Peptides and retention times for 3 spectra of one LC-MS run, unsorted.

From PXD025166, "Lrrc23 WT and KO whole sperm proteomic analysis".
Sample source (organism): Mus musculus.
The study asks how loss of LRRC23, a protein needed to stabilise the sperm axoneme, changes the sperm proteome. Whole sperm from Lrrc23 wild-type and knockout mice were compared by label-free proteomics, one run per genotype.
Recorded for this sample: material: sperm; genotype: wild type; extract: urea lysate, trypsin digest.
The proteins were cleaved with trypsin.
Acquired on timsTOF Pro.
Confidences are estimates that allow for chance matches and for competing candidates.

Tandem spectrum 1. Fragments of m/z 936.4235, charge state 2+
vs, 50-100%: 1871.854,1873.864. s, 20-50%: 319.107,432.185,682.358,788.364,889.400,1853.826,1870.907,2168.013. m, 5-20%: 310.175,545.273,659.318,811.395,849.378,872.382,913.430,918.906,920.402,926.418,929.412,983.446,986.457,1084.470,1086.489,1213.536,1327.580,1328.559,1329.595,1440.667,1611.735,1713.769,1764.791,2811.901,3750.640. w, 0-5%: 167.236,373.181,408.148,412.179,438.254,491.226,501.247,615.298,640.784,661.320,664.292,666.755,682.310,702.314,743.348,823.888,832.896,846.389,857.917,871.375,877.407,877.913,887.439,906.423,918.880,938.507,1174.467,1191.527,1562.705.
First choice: [Carbamidomethyl]-TC[Carbamidomethyl]LLNETGDEPFQYK (prob. 90%)
Assignments:
y2 310.175
b2 319.107
b3 432.185
internal-C[Carbamidomethyl]LLN 501.247
b4 545.273
b5 659.318
y11++ 664.292
y5 682.358
b6 788.364
y6 811.395
b7-NH3 872.382
b7 889.400
y7 926.418
b8-NH3 929.412
y8 983.446
y10 1213.536
y11 1327.580
y12 1440.667
b13 1562.705
y14 1713.769
precursor 1871.854
RT (min): 11.3

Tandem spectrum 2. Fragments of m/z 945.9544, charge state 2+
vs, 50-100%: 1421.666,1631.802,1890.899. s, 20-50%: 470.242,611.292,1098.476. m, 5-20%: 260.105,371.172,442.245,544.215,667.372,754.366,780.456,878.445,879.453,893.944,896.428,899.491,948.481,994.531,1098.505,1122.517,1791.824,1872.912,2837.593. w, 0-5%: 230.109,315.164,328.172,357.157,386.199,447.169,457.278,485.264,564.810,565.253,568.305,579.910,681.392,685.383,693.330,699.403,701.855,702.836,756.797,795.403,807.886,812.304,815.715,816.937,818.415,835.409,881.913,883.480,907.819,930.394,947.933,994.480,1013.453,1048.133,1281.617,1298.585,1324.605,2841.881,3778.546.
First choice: VC[Carbamidomethyl]PLPTTEDPGLPFHPN (prob. 99%)
Assignments:
y2 230.109
b2 260.105
b3 357.157
internal-C[Carbamidomethyl]PL 371.172
a4 442.245
internal-TTED 447.169
b4 470.242
y5 611.292
y15-NH3++ 807.886
y8 878.445
y16++ 896.428
b9 1013.453
y10 1122.517
y12 1324.605
y13 1421.666
y15 1631.802
y16 1791.824
precursor 1890.899
RT (min): 12.9

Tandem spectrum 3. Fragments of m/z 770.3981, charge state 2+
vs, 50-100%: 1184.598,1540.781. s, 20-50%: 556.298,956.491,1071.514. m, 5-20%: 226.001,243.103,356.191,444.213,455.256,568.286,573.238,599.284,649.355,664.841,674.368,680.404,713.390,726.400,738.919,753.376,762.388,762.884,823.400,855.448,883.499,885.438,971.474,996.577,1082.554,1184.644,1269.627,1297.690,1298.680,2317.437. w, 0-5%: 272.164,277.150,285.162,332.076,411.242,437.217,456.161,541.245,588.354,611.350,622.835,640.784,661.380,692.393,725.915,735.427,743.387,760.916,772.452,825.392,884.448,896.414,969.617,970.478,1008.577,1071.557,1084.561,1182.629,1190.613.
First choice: NQIIDTEGIFHPR (prob. 99%)
Assignments:
b3 356.191
y4 556.298
y11++ 649.355
y12++ 713.390
y6 726.400
y7 855.448
y8 956.491
y9 1071.514
y10 1184.598
y11 1297.690
RT (min): 11.8